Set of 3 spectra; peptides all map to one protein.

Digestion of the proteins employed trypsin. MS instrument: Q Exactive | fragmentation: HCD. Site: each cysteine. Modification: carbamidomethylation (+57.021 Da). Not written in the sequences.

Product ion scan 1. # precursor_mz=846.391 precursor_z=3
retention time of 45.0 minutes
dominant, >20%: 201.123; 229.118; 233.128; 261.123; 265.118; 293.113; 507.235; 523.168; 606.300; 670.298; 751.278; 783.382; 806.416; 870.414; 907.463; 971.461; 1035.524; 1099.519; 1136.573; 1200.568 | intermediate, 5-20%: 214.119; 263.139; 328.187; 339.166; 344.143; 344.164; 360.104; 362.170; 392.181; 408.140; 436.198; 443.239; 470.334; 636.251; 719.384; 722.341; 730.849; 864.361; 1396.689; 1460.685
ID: DIYEDDIVNPYTGATSIYAM[Oxidation]NR [99%]
Peak labels:
  201.123 a2
  214.119 internal VN
  229.118 b2
  233.128 internal PY-CO
  261.123 internal PY
  265.118 internal YT
  293.113 internal YE
  328.187 internal DIV
  344.143 internal DDI
  360.104 internal EDD
  362.170 internal PYT
  392.181 b3
  408.140 internal YED
  436.198 y3
  443.239 y4-CH4SO
  507.235 y4
  523.168 internal YEDD
  606.300 y5-CH4SO
  636.251 b5
  670.298 y5
  719.384 y6-CH4SO
  730.849 y13^2
  751.278 b6
  783.382 y6
  806.416 y7-CH4SO
  864.361 b7
  870.414 y7
  907.463 y8-CH4SO
  971.461 y8
  1035.524 y10-CH4SO
  1099.519 y10
  1136.573 y11-CH4SO
  1200.568 y11
  1396.689 y13-CH4SO
  1460.685 y13

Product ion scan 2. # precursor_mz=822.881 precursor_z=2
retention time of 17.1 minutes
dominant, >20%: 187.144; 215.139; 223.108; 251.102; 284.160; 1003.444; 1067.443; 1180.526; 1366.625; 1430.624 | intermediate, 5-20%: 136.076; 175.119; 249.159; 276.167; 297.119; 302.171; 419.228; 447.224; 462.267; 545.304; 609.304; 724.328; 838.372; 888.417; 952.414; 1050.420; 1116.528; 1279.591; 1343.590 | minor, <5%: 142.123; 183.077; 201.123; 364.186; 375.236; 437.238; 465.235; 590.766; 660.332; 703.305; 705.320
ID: TISYIDNNDM[Oxidation]SVTR [99%]
Peak labels:
  136.076 Imm-Y
  175.119 y1
  187.144 a2
  201.123 internal IS
  215.139 b2
  223.108 internal SY-CO
  251.102 internal SY
  276.167 y2
  284.160 b3-H2O
  302.171 b3
  364.186 internal ISY
  375.236 y3
  437.238 a4
  447.224 b4-H2O
  462.267 y4
  465.235 b4
  545.304 y5-CH4SO
  590.766 y10^2
  609.304 y5
  660.332 y6-CH4SO
  724.328 y6
  838.372 y7
  888.417 y8-CH4SO
  952.414 y8
  1003.444 y9-CH4SO
  1050.420 y9-NH3
  1067.443 y9
  1116.528 y10-CH4SO
  1180.526 y10
  1279.591 y11-CH4SO
  1343.590 y11
  1366.625 y12-CH4SO
  1430.624 y12

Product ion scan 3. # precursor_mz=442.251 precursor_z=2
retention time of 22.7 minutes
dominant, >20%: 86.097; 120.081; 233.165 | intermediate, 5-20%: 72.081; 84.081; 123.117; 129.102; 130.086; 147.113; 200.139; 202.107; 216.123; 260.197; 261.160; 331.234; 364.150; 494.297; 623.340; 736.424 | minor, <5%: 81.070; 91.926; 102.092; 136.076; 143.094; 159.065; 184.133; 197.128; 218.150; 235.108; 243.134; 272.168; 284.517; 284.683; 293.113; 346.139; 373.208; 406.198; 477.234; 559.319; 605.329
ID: FLEYAIK [99%]
Peak labels:
  84.081 Imm-K-NH3
  86.097 Imm-L/I
  120.081 Imm-F
  129.102 y1-H2O
  130.086 y1-NH3
  136.076 Imm-Y
  147.113 y1
  233.165 a2
  235.108 internal YA
  243.134 internal LE
  260.197 y2
  261.160 b2
  293.113 internal EY
  331.234 y3
  346.139 internal EYA-H2O
  364.150 internal EYA
  406.198 internal LEY
  477.234 internal LEYA
  494.297 y4
  605.329 y5-H2O
  623.340 y5
  736.424 y6

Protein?
Uncharacterized protein (Cthe_1521, A3DFM0, Acetivibrio thermocellus).

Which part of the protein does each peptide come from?
FLEYAIK (40-46), DIYEDDIVNPYTGATSIYAMNR (68-89), TISYIDNNDMSVTR (90-103).

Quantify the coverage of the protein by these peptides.
25% of the protein: 43 of 171 residues.